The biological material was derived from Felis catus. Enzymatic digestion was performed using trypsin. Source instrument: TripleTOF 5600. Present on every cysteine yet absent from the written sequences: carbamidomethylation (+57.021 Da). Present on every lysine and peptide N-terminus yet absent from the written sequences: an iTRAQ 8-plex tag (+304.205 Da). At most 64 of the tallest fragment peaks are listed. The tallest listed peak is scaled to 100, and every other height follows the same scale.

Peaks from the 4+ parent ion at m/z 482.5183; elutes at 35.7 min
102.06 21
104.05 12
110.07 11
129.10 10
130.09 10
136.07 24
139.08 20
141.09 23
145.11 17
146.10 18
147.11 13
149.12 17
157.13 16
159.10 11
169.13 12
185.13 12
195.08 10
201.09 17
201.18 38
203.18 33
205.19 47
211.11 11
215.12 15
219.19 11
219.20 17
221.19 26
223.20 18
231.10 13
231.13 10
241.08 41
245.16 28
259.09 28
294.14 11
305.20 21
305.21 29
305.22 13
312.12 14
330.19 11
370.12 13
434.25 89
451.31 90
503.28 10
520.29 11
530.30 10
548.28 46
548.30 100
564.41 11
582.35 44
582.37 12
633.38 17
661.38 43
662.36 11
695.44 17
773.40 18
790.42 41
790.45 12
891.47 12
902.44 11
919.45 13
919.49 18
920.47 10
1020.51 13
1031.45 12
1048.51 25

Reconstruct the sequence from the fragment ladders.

For precursor m/z 482.5183 and charge 4+: neutral mass 1926.044 Da.

From the C-terminus, the y series, with water plus one proton (19.018) as its origin:
y1 451.31: +432.29 = K(+304.21)
y2 582.37: +131.06 = M
y3 695.44: +113.07 = L/I
Gap between the last y ion and the whole peptide (MH+): 1231.61 = a gap of unknown composition

b series, reading in from the N-terminus, initial value a proton (1.007):
b1 434.25: +433.24 = E with the terminal +304.21
b2 548.30: +114.05 = N
b3 661.38: +113.08 = L/I
b4 790.42: +129.04 = E
b5 919.45: +129.03 = E
b6 1048.51: +129.06 = E

Joining the ladders at b 1048.51 and y 695.44: 184.11 = possibly A + L/I (order not shown)

Putting the steps together: ENLEEE<gap 184.11>LMK. This is not a full sequence. L is written for L/I.

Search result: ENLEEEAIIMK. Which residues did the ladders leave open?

AI accounts for the 184.11 gap (calc. 184.121).
Peptide mass: 1926.059 Da (calculated).

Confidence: firm
Annotated peaks: 451.31 y1, 582.37 y2, 695.44 y3, 434.25 b1, 548.30 b2, 661.38 b3, 790.42 b4, 919.45 b5, 1048.51 b6, 530.30 b2-18, 773.40 b4-17, 902.44 b5-17, 633.38 a3, 891.47 a5, 1020.51 a6, 102.06 imm. E, 104.05 imm. M, 305.21 whole tag